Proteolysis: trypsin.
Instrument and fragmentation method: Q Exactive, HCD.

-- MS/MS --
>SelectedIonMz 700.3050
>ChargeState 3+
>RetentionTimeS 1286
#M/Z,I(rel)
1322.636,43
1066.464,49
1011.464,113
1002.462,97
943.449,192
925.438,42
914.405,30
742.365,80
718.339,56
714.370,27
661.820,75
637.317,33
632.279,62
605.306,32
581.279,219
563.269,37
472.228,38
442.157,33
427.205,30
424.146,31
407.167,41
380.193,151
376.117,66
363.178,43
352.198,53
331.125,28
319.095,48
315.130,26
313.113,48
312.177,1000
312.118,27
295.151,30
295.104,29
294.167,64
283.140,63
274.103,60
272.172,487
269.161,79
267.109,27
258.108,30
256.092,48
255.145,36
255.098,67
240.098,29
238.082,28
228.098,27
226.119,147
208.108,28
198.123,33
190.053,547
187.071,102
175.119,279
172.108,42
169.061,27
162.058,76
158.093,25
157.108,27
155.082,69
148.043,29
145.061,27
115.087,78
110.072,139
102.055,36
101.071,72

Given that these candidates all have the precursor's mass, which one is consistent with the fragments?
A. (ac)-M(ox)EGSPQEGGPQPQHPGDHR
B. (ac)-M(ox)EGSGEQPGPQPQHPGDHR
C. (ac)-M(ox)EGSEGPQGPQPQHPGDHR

B = (ac)-M(ox)EGSGEQPGPQPQHPGDHR. The matched b and y ions number 10 for A, 12 for B and 10 for C.

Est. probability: 0.99
Peak identities:
ion	m/z
imm. Q	101.071
imm. E	102.055
imm. H	110.072
int GS	145.061
int PG	155.082
y1-18	157.108
y1-17	158.093
a1	162.058
int EG-18	169.061
y1	175.119
int EG	187.071
b1	190.053
int QP-28	198.123
int QP	226.119
int EQ-18	240.098
b2-64	255.098
int EGS-18	256.092
int EQ	258.108
int EGS	274.103
int QPG	283.140
y2-18	294.167
y2-17	295.151
b3-64	312.118
y2	312.177
int GEQ	315.130
b2	319.095
int EGSG	331.125
int PQH	363.178
b3	376.117
int QPGP	380.193
int HPGD	407.167
y3	427.205
y8^2+	472.228
y5-18	563.269
y5	581.279
int PGPQPQ	605.306
int PQHPGD	632.279
y12^2+	661.820
y6	718.339
y8-18	925.438
y8	943.449
y12	1322.636